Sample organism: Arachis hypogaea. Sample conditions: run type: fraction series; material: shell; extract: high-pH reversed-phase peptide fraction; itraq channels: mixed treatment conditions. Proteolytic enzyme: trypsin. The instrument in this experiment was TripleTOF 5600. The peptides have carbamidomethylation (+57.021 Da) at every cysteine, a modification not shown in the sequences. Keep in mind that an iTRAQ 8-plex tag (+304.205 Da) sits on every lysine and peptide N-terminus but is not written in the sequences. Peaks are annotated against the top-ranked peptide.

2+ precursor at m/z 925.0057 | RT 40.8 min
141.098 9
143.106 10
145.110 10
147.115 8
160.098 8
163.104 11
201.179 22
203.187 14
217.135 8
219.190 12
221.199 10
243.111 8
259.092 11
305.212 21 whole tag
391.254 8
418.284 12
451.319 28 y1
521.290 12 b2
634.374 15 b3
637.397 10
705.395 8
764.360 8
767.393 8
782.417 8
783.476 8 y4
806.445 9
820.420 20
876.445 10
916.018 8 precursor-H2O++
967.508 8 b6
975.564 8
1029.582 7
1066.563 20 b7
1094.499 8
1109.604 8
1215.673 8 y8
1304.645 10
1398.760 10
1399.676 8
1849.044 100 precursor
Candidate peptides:
1. SELADFVFANK, 99%
Calculated mass: 1848.0243 Da
Error: -14.8 ppm
Share of listed intensity explained: 43%
Bonds covered: 5 of 10
Order taken from the database: S1-E2, A4-F6, F8-N10